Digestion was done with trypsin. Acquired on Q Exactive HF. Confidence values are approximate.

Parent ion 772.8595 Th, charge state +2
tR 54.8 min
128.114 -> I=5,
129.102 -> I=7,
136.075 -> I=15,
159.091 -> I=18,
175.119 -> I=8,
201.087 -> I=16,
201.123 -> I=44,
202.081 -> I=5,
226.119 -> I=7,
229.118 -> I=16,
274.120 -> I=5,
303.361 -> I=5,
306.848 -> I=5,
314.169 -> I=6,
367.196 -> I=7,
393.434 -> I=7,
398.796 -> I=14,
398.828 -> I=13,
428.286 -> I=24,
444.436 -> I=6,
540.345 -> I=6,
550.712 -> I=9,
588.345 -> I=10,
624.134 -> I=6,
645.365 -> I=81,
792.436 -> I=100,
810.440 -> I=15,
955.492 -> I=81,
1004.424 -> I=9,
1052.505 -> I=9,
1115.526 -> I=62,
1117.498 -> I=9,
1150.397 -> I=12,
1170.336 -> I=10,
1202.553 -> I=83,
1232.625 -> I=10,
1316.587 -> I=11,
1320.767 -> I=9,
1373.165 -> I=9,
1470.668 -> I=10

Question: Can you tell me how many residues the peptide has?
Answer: The peptide is 13 residues long.

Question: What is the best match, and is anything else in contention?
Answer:
  DLNSC(+57.02)YFGAQTIR [99%]

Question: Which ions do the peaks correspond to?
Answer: imm Y = 136.075, y1 = 175.119, a2 = 201.123, internal NS = 202.081, b2 = 229.118, y5 = 588.345, y6 = 645.365, y7 = 792.436, y8 = 955.492, y9 = 1115.526, y10 = 1202.553, y11 = 1316.587

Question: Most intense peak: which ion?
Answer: The ion at m/z 792.436 is y7, corresponding to the last 7 residues (FGAQTIR), charge 1+.

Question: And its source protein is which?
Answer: Putative transportin (A0A3Q0KS59), residues 37 to 49.

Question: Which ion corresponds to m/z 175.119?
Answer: The peak at m/z 175.119 is assigned to y1, which represents the last residue (R), charge 1+.